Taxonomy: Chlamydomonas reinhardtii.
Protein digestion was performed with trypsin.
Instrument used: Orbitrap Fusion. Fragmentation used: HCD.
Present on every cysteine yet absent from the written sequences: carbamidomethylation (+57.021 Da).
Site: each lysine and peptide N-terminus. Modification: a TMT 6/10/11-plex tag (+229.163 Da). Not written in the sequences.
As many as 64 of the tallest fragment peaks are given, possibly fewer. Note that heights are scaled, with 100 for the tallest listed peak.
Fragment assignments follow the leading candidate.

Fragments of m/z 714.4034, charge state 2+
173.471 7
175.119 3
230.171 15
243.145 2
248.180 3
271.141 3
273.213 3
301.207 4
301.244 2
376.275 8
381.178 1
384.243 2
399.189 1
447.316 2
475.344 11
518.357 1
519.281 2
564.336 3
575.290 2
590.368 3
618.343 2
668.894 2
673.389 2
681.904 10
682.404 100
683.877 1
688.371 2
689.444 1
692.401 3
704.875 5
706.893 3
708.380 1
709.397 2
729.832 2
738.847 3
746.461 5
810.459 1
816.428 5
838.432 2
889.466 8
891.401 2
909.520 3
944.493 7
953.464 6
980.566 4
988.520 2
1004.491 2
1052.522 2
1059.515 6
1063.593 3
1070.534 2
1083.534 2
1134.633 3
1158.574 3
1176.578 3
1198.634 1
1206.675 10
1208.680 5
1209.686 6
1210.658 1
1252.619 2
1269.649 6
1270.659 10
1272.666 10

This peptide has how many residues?
The peptide is 9 residues long.

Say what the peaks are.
{"intact tag": 230.171, "a1": 273.213, "b1": 301.207, "y1": 376.275, "b2-CH4SO": 384.243, "y2": 475.344, "b3": 519.281, "y3": 590.368, "b4-CH4SO": 618.343, "prec-CH4SO²⁺": 682.404, "y4": 689.444, "y5": 746.461, "b6": 838.432, "b7-CH4SO": 889.466, "y6": 909.520, "b7": 953.464, "y7": 980.566, "b8": 1052.522, "y8-CH4SO": 1063.593}

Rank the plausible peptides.
AM[+15.9949]AYGVDVK
Estimated probability: 99%
Close rivals: none found

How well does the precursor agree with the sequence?
m/z calculated: 714.4021. Resulting error: +1.9 ppm.

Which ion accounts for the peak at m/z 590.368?
At m/z 590.368: y3, corresponding to the last 3 residues (DVK), charge 1+.